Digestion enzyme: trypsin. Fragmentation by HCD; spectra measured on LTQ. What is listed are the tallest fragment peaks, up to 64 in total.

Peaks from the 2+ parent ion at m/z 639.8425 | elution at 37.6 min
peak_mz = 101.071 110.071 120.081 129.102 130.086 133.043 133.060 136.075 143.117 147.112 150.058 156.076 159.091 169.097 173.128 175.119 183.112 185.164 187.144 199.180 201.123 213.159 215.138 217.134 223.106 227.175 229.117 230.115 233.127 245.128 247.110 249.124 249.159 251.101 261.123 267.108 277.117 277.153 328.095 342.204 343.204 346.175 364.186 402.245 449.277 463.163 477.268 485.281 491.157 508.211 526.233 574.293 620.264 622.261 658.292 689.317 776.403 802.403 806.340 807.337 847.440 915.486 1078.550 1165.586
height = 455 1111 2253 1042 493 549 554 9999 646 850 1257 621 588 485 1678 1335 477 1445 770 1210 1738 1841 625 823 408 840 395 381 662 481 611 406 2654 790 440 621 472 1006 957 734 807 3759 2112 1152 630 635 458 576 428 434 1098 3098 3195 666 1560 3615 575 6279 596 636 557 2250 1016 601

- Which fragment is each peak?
  175.12 y1 +R, 402.25 y3 +NL, 574.29 y5 +GD, 689.32 y6 +D, 802.40 y7 +L, 915.49 y8 +I, 1078.55 y9 +Y, 1165.59 y10 +S, 201.12 b2 +LS, 364.19 b3 +Y, 477.27 b4 +I, 183.11 b2-H2O, 346.18 b3-H2O, 173.13 a2, 449.28 a4, 199.18 internal IL-CO, 223.11 internal SY-CO, 227.18 internal IL, 229.12 internal LD, 249.16 internal YI-CO, 251.10 internal SY, 277.15 internal YI, 342.20 internal ILD, 136.08 imm Y

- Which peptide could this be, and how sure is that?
  LSYILDGDNLR (confidence 90%)